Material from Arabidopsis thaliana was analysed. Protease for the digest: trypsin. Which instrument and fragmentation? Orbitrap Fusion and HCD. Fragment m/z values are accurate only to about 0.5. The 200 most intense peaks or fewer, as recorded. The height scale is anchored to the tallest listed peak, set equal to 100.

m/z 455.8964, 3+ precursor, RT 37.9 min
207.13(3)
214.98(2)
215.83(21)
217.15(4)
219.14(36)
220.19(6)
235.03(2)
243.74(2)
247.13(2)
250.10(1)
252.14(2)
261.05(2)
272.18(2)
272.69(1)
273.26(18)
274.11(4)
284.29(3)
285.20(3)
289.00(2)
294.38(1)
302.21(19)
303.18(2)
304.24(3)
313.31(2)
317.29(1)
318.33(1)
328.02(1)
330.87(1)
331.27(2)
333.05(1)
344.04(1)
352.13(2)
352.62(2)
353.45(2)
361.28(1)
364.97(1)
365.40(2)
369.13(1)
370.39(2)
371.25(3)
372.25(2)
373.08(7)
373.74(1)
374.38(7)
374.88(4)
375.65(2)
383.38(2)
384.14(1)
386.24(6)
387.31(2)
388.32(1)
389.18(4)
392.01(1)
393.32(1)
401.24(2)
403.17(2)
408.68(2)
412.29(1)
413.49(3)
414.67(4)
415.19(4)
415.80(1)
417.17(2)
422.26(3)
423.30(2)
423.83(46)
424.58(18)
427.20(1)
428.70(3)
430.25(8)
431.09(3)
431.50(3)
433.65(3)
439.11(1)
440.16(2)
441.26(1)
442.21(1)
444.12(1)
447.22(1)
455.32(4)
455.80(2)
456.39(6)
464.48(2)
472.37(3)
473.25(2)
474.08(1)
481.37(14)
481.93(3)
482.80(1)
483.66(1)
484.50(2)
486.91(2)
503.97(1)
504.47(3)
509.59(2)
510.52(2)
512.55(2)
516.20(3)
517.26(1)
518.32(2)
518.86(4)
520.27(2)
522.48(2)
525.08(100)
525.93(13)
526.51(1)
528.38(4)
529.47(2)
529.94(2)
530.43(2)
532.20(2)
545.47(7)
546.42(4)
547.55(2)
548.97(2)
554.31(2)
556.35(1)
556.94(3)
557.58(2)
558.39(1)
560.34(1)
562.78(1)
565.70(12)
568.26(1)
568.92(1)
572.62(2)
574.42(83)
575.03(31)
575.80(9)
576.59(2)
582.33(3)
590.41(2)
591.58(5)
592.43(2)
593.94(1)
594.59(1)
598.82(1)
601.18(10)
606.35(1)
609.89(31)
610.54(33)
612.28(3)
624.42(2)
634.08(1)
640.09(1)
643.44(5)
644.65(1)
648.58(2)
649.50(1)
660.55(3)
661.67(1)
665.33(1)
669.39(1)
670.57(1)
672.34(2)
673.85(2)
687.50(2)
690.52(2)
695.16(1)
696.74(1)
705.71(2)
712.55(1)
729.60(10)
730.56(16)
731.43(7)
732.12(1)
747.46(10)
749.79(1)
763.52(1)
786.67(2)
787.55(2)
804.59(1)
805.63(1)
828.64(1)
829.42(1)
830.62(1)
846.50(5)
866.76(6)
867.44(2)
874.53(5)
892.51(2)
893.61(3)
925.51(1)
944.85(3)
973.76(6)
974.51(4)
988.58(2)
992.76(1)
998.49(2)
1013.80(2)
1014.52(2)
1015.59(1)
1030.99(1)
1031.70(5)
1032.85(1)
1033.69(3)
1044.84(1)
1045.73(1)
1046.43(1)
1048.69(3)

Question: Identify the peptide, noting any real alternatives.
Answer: FAVSDVSDDVRR
Match probability: 0.99

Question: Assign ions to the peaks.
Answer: 525.08 y9^2+; 574.42 y10^2+; 423.83 y7^2+; 219.14 b2; 609.89 y11^2+; 215.83 y3^2+; 273.26 y4^2+; 481.37 y8^2+; 565.70 y10-H2O^2+ or y10-NH3^2+; 747.46 y6; 430.25 y3; 545.47 y4; 846.50 y7; 431.09 y3 isotope; 1048.69 y9

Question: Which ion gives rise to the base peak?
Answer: The signal at m/z 525.08 is annotated y9^2+: the last 9 residues (SDVSDDVRR), charge 2+.

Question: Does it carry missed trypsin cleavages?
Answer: 1, namely after R11.

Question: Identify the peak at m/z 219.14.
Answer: That peak, m/z 219.14, is b2: the first 2 residues (FA), charge 1+.

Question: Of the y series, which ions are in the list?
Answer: y3, y4, y6, y7, y8, y9, y10 and y11.